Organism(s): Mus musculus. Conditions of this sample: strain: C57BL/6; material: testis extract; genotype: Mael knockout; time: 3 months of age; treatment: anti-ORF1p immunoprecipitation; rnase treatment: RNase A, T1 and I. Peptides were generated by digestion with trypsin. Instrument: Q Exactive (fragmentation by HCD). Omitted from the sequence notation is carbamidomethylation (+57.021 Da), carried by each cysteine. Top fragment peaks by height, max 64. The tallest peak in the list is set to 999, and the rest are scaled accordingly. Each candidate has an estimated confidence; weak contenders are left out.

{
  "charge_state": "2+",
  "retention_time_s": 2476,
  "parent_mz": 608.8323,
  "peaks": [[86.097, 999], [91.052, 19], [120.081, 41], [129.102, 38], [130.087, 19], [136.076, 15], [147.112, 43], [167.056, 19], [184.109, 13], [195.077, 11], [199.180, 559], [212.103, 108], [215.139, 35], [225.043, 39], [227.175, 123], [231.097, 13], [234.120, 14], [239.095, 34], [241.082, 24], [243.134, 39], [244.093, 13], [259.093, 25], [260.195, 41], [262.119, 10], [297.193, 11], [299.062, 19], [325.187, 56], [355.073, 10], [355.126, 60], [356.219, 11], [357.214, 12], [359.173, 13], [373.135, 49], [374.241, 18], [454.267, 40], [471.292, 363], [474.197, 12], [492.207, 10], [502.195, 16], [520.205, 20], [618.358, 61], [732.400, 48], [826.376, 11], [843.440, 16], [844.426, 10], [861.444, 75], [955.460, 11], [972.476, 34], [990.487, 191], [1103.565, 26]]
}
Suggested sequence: IIEENFPNIK
Confidence: uncertain
Next best: IIEENFPNLK, uncertain
The sequence fits with Ile and with Leu.
Neutral mass: 1215.650 Da
Explained peaks, taking the likeliest candidate:
mz,ion
147.112,y1
260.195,y2
374.241,y3
471.292,y4
618.358,y5
732.400,y6
861.444,y7
990.487,y8
1103.565,y9
227.175,b2
356.219,b3
129.102,y1-H2O
130.087,y1-NH3
357.214,y3-NH3
454.267,y4-NH3
844.426,y7-NH3
972.476,y8-H2O
199.180,a2
184.109,internal PN-CO
212.103,internal PN
215.139,internal IE-CO
231.097,internal EE-CO
241.082,internal EE-H2O
243.134,internal IE
244.093,internal EN
259.093,internal EE
262.119,internal NF
325.187,internal PNI
355.126,internal EEN-H2O
359.173,internal NFP
373.135,internal EEN
520.205,internal EENF
86.097,Imm-L/I
120.081,Imm-F